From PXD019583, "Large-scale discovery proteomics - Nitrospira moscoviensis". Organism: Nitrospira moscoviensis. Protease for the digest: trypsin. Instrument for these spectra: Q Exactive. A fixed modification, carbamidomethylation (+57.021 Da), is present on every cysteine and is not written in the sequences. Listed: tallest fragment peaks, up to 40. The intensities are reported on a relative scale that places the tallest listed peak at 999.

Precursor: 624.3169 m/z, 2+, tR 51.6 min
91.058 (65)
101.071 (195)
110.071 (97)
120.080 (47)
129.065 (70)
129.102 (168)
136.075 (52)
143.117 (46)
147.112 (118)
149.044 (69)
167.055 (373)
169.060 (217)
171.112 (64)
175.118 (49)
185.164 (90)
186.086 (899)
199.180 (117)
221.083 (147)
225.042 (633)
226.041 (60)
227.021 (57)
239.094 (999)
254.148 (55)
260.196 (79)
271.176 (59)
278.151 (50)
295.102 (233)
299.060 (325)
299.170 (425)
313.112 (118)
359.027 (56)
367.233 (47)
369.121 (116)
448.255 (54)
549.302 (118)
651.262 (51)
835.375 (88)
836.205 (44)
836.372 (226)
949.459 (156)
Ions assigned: 147.11 y1, 260.20 y2, 448.26 y4, 549.30 y5, 836.37 y8, 949.46 y9, 186.09 b2, 299.17 b3, 129.10 y1-18, 169.06 b2-17, 271.18 a3, 101.07 immonium Q
Sequence: GQLIGDDTGMLK
Reliability: 0.99
Elemental formula: C52H90N14O19S
Explained intensity: 39%
Organism: Nitrospira moscoviensis